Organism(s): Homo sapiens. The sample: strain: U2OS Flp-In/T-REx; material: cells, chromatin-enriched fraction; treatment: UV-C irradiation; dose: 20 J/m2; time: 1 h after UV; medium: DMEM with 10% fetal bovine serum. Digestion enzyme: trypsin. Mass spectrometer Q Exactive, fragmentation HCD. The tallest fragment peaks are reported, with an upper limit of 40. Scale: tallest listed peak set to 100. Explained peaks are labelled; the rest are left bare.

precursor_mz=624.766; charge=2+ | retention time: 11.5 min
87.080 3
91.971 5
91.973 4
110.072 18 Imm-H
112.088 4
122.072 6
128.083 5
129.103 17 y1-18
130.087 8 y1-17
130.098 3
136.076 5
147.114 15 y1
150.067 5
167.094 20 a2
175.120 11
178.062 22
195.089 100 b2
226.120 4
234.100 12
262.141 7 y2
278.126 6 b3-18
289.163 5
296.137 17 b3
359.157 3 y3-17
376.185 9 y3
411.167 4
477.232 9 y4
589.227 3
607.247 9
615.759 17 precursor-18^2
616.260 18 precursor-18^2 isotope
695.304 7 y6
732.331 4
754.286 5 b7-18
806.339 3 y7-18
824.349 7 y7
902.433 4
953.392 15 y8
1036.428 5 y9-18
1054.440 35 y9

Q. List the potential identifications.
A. GHTEESMTNDK
Confidence: 99%

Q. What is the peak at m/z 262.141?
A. The peak at m/z 262.141 is the ion y2, which here means the last 2 residues (DK), charge 1+.

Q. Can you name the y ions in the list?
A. y1, y2, y3, y4, y6, y7, y8 and y9.

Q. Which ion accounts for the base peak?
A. m/z 195.089 is identified as b2, representing the first 2 residues (GH), charge 1+.